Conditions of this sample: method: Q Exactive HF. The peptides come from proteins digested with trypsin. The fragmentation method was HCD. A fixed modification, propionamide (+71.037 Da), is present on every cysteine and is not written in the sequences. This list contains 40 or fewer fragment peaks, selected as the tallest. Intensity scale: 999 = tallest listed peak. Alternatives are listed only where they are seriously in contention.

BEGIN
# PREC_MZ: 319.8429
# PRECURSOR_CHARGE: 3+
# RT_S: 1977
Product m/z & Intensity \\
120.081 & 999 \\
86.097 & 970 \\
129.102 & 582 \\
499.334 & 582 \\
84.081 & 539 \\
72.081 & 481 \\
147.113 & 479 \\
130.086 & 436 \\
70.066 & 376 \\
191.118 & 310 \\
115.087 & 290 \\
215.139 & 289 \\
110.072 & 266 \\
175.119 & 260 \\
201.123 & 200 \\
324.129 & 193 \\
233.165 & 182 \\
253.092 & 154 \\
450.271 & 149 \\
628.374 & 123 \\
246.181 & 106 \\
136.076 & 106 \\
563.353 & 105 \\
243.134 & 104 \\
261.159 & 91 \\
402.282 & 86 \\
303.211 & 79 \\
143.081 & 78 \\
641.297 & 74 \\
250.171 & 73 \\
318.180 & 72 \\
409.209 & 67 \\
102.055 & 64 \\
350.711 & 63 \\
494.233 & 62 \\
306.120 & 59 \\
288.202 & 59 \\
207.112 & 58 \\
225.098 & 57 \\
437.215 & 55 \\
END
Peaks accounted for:
mz,ion
147.113,y(1) +K
246.181,y(2) +V
450.271,y(4) +GF
563.353,y(5) +L
350.711,y(6)++ +H
143.081,b(2) +AA
129.102,y(1)-H2O
130.086,y(1)-NH3
115.087,a(2)
225.098,internal-DH-CO
253.092,internal-DH
318.180,internal-LGF
324.129,internal-ADH
437.215,internal-ADHL
72.081,immonium V
84.081,immonium K-NH3
86.097,immonium L/I
110.072,immonium H
120.081,immonium F
Peptide call: AADHLGFVK (0.99)
Chemical formula: C44H68N12O12; Theoretical neutral mass: 956.5080 Da; Precursor error: -1.1 ppm; Bonds covered: 6 of 8; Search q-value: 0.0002; Protein: Uncharacterized protein (PANT1444_LOCUS19241, A0A7S0NE39); Observed mass: 956.507 Da